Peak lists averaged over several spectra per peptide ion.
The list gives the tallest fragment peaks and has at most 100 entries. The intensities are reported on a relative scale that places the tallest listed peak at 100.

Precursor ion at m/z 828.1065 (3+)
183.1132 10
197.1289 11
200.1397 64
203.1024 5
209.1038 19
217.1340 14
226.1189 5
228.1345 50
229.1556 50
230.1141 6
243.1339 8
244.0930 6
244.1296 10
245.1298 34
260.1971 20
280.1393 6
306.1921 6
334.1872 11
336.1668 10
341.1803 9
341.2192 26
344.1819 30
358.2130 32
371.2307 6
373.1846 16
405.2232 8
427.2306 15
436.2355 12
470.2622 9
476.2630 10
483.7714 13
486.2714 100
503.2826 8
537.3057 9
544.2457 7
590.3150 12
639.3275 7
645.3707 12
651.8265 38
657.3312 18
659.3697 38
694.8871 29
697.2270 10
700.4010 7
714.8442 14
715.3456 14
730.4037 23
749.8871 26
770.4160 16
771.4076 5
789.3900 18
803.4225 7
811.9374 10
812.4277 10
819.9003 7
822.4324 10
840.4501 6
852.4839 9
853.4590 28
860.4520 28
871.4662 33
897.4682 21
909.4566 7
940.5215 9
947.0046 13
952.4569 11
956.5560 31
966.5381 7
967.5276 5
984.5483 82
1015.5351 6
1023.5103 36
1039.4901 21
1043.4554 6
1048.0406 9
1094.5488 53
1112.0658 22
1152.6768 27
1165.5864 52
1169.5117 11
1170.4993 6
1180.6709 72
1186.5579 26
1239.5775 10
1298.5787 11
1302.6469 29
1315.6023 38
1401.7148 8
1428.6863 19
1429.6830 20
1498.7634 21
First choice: RTDNGLLTIPVHAAYGNVSNEIK
Match confidence: firm, 99%
Formula: C108H176N32O35
Theoretical neutral mass: 2481.2976 Da
Bond coverage: 17 of 22
Residues the ladder does not order: R1-D3, N4-G5, N20-E21, I22-K23
Explained peaks: 260.20: y2; 503.28: y4; 590.32: y5; 803.42: y7; 860.45: y8; 1023.51: y9; 1094.55: y10; 1165.59: y11; 1302.65: y12; 651.83: y12^2+; 1401.71: y13; 1498.76: y14; 749.89: y14^2+; 373.18: b3; 544.25: b5; 657.33: b6; 770.42: b7; 871.47: b8; 436.24: b8^2+; 984.55: b9; 1180.67: b11; 659.37: b12^2+; 694.89: b13^2+; 730.40: b14^2+; 811.94: b15^2+; 840.45: b16^2+; 897.47: b17^2+; 947.00: b18^2+; 1112.07: b21^2+; 371.23: y3-18; 639.33: b6-18; 853.46: b8-18; 427.23: b8-18^2+; 966.54: b9-18; 967.53: b9-17; 483.77: b9-18^2+; 956.56: a9; 1152.68: a11; 822.43: parent-17^3+; 197.13: internal-PV; 209.10: internal-HA; 243.13: internal-EI; 244.09: internal-NE; 280.14: internal-HAA; 334.19: internal-PVH; 405.22: internal-PVHA; 476.26: internal-PVHAA; 771.41: b7 iso1; 812.43: b15^2+ iso1

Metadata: Sample from Escherichia coli. Fragmentation mode: HCD.